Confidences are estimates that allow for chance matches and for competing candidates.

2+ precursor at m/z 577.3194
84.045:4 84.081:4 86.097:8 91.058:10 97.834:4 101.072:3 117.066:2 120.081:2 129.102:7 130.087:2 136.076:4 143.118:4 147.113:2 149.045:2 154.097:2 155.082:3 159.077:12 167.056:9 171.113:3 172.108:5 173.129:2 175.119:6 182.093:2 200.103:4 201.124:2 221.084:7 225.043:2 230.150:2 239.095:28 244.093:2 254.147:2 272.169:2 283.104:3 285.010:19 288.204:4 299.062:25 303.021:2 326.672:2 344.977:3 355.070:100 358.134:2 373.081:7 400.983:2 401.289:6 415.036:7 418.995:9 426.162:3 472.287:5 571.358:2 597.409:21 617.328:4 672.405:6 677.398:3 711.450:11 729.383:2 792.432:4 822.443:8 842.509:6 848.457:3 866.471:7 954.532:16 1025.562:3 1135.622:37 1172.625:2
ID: QAGE(cam)NPVLIR, 0.75
Observed mass: 1152.624 Da
Assigned peaks: y5 = 597.41, y8 = 954.53, y6 = 711.45, Imm-L/I = 86.10, y1 = 175.12, y3 = 401.29, a2 = 172.11, b2 = 200.10, y2 = 288.20, Imm-Q-17 = 84.05, y9 = 1025.56, a1 = 101.07, b4-17 = 426.16, b2-18 = 182.09

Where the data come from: The specimen is from Flavobacterium johnsoniae. The sample: strain: CJ1827 (streptomycin-resistant derivative of ATCC 17061); material: cell lysate; medium: Casitone Yeast Extract (CYE); extract: anti-GFP co-immunoprecipitation after DSSO cross-linking. Digestion of the proteins employed trypsin. The instrument used was Q Exactive Plus. Note that fragments of known charge are reported as if singly charged.